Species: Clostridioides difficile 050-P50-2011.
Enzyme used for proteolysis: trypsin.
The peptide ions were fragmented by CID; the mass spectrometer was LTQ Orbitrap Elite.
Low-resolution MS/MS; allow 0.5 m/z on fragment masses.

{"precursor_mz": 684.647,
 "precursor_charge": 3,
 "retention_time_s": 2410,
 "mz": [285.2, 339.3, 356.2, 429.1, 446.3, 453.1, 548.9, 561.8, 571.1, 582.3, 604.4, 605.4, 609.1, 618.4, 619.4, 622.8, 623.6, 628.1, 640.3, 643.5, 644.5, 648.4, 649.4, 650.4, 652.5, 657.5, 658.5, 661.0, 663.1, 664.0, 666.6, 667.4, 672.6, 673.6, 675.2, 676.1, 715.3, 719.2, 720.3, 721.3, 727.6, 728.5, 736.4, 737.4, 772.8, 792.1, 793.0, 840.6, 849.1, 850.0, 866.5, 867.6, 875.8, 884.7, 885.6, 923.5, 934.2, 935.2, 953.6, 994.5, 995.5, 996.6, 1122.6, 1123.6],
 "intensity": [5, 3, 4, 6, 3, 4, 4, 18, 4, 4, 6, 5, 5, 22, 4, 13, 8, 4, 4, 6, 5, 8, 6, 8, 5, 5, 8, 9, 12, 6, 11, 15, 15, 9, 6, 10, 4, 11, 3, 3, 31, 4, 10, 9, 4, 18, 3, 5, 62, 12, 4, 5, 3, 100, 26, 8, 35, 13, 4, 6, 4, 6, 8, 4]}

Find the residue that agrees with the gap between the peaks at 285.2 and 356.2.
The spacing comes out at 71.0. That corresponds to alanine (A), residue mass 71.0.

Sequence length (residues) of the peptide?
The peptide is 18 residues long.

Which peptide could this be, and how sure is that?
ANVANEEDINFESSNKDR
Probability: 99%
Could also be: none close

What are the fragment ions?
548.9 y9(2+) | 663.1 y11(2+) | 727.6 y12(2+) | 792.1 y13(2+) | 849.1 y14(2+) | 884.7 y15(2+) | 934.2 y16(2+) | 661.0 y17(3+) | 285.2 b3 | 356.2 b4 | 582.3 b6-NH3

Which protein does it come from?
CD00300 protein (CD00300, W0UT76), residues 89 to 106.

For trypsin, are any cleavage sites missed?
1 altogether: after K16.

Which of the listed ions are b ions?
b3 and b4.